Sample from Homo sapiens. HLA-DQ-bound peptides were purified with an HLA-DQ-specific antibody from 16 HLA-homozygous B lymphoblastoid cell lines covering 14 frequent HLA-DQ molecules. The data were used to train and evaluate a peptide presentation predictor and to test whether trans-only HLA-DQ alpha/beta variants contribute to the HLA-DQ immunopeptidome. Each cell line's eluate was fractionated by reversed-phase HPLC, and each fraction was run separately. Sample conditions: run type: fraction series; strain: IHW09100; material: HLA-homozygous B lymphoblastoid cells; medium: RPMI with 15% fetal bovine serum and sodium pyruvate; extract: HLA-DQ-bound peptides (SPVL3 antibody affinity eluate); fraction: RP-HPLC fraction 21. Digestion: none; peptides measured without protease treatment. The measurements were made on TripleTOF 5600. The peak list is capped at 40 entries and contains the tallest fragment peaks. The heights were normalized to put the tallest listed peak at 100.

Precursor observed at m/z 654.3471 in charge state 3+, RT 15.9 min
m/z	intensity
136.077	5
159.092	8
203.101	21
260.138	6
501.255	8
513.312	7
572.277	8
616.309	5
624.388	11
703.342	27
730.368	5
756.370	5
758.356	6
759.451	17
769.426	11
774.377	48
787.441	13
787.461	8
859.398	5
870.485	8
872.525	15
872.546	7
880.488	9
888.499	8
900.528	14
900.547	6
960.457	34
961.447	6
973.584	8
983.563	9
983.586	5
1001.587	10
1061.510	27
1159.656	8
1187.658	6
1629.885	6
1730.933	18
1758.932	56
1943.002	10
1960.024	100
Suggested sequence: LPREKYLTWASRQEPS [0.99]
Chemical formula: C88H137N25O26; Bonds covered: 9 of 15; Observed mass: 1960.019 Da; Order not shown by the fragments: L1-K5, R12-Q13, P15-S16
Matched peaks: 1758.932 (b14) | 774.377 (y7) | 960.457 (y8) | 703.342 (y6) | 1061.510 (y9) | 203.101 (y2) | 1730.933 (a14) | 759.451 (a6) | 900.528 (b7) | 787.441 (b6) | 624.388 (b5) | 769.426 (b6-H2O) | 1001.587 (b8) | 983.563 (b8-H2O) | 159.092 (imm. W) | 501.255 (int. WASR) | 1159.656 (a9) | 973.584 (a8) | 872.546 (a7) | 1187.658 (b9) | 961.447 (y8 M+1) | 1629.885 (b13) | 136.077 (imm. Y) | 756.370 (y7-H2O) | 616.309 (y5)